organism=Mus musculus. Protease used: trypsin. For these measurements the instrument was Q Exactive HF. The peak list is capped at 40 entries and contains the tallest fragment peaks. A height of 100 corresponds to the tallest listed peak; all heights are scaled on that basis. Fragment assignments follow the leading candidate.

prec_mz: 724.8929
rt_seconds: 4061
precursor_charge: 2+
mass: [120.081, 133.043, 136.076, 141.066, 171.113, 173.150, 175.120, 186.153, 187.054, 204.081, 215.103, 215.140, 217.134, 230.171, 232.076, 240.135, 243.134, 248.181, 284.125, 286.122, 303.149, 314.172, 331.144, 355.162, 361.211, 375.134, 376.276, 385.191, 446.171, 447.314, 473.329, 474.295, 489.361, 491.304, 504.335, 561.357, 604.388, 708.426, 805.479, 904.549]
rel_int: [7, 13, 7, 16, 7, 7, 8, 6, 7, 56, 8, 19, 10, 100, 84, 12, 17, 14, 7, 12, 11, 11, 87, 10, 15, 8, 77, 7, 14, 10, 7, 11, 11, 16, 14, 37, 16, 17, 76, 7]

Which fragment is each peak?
{"120.08": "imm F", "133.04": "a1", "171.11": "internal AV", "204.08": "a2", "215.10": "internal VD", "230.17": "tag ion", "232.08": "b2", "303.15": "a3", "314.17": "internal VVD", "331.14": "b3", "376.28": "y1", "447.31": "y2", "504.34": "y3", "561.36": "y4", "708.43": "y5", "805.48": "y6", "904.55": "y7"}

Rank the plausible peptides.
- C[Carbamidomethyl]AVVDVPFGGAK[TMT6plex], 99%